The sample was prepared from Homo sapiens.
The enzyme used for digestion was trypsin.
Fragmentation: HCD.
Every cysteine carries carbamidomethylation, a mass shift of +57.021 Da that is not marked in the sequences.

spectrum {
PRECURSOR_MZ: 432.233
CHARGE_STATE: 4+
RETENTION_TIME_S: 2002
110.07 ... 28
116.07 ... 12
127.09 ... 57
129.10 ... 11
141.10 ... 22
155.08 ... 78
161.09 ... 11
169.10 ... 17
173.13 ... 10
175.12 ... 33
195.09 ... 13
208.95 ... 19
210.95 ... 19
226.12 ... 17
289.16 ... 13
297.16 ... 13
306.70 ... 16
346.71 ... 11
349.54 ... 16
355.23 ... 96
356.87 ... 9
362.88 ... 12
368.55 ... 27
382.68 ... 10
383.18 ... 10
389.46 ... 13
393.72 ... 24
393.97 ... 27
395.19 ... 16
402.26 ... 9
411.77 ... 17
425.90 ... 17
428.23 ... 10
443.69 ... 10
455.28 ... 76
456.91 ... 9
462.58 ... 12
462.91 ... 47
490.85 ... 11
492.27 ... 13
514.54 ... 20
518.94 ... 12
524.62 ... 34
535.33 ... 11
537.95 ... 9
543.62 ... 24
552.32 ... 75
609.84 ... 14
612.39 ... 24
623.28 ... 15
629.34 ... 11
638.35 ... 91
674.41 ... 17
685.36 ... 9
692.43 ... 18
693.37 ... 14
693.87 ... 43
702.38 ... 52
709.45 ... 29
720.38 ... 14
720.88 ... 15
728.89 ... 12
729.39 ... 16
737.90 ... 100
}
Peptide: PGPAQGDGHSLPPIARR
Posterior probability: 0.99
Other candidates: nothing close
Modifications: none | Theoretical neutral mass: 1724.9070 Da | Intensity explained: 78% | Residues the ladder does not order: P13-I14, A15-R16
Peaks accounted for: {"110.07": "immonium H", "127.09": "a_2+", "141.10": "internal PA-CO", "155.08": "b_2+", "169.10": "internal PA", "175.12": "y_1+", "195.09": "internal GH", "226.12": "internal GPA", "297.16": "internal PAQ", "306.70": "y_5++", "346.71": "y_6-NH3++", "349.54": "y_9+++", "355.23": "y_6++", "368.55": "y_10+++", "393.72": "y_15++++", "393.97": "y_15++++ isotope", "402.26": "y_3+", "411.77": "y_7++", "425.90": "y_12+++", "443.69": "b_10-H2O++", "455.28": "y_8++", "492.27": "y_14+++", "524.62": "y_15+++", "535.33": "internal PPIAR", "543.62": "y_16+++", "552.32": "y_10++", "609.84": "y_11++", "612.39": "y_5+", "623.28": "b_7+", "629.34": "y_12-H2O++", "638.35": "y_12++", "692.43": "y_6-NH3+", "693.37": "y_13-H2O++", "693.87": "y_13-NH3++", "702.38": "y_13++", "709.45": "y_6+", "728.89": "y_14-H2O++", "729.39": "y_14-NH3++", "737.90": "y_14++"}